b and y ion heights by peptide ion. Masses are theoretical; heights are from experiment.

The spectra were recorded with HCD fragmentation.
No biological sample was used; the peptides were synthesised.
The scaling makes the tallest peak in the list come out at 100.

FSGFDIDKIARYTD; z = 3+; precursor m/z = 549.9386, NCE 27
(134.045, 1) = y1,
(235.108, 18) = b2,
(292.129, 2) = b3,
(369.693, 1) = y6++,
(398.156, 1) = y3,
(433.740, 3) = y7++,
(439.198, 1) = b4,
(491.254, 2) = y8++,
(547.796, 6) = y9++,
(554.257, 3) = y4,
(605.309, 8) = y10++,
(625.294, 10) = y5,
(667.309, 1) = b6,
(678.843, 7) = y11++,
(707.354, 85) = y12++,
(707.362, 85) = b12++,
(738.378, 8) = y6,
(750.870, 100) = y13++,
(757.886, 1) = b13++,
(782.336, 1) = b7,
(866.473, 3) = y7,
(910.430, 1) = b8,
(981.500, 5) = y8,
(1094.584, 1) = y9,
(1209.611, 1) = y10

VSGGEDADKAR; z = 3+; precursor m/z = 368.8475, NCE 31
(175.119, 40) = y1,
(187.108, 12) = b2,
(244.129, 2) = b3,
(245.143, 3) = y4++,
(246.156, 23) = y2,
(280.661, 14) = y5++,
(338.175, 30) = y6++,
(374.251, 66) = y3,
(402.696, 11) = y7++,
(431.207, 37) = y8++,
(459.717, 49) = y9++,
(489.278, 44) = y4,
(503.233, 28) = y10++,
(560.315, 63) = y5,
(675.342, 100) = y6,
(804.385, 16) = y7,
(861.406, 31) = y8,
(918.428, 9) = y9

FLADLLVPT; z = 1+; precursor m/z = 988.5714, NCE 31
(217.118, 24) = y2,
(261.160, 34) = b2,
(316.187, 7) = y3,
(332.197, 12) = b3,
(447.224, 85) = b4,
(560.308, 100) = b5,
(673.392, 56) = b6,
(772.460, 12) = b7

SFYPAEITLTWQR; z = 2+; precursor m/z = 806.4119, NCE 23
(175.119, 2) = y1,
(235.108, 23) = b2,
(303.178, 3) = y2,
(398.171, 16) = b3,
(402.722, 1) = y6++,
(489.257, 6) = y3,
(495.224, 2) = b4,
(559.304, 1) = y9++,
(566.261, 2) = b5,
(590.305, 10) = y4,
(607.830, 100) = y10++,
(689.362, 53) = y11++,
(695.304, 4) = b6,
(703.389, 6) = y5,
(762.896, 1) = y12++,
(804.436, 14) = y6,
(808.388, 4) = b7,
(909.435, 1) = b8,
(917.520, 9) = y7,
(1022.519, 1) = b9,
(1046.563, 5) = y8,
(1117.600, 4) = y9,
(1123.567, 1) = b10,
(1214.653, 38) = y10,
(1309.646, 1) = b11,
(1377.716, 2) = y11,
(1437.705, 1) = b12

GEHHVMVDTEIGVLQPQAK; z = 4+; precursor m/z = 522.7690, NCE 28
(147.113, 19) = y1,
(187.071, 6) = b2,
(218.150, 8) = y2,
(222.134, 6) = y4++,
(231.098, 6) = b4++,
(342.706, 7) = y6++,
(443.261, 100) = y4,
(503.724, 10) = b9++,
(560.258, 14) = b5,
(568.245, 70) = b10++,
(571.320, 29) = y5,
(624.309, 7) = b17+++,
(624.788, 8) = b11++,
(653.298, 99) = b12++,
(684.404, 50) = y6,
(691.298, 21) = b6,
(702.832, 35) = b13++,
(790.366, 9) = b7,
(840.494, 14) = y8,
(905.393, 6) = b8,
(1135.484, 11) = b10,
(1305.589, 10) = b12

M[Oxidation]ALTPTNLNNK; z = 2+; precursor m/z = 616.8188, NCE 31
(147.113, 6) = y1,
(219.080, 58) = b2,
(261.156, 5) = y2,
(332.164, 50) = b3,
(375.199, 11) = y3,
(400.717, 9) = y7++,
(433.212, 17) = b4,
(451.241, 1) = y8++,
(488.283, 6) = y4,
(602.326, 6) = y5,
(703.373, 7) = y6,
(800.426, 100) = y7,
(858.439, 2) = b8,
(901.474, 59) = y8,
(1014.558, 28) = y9,
(1085.595, 6) = y10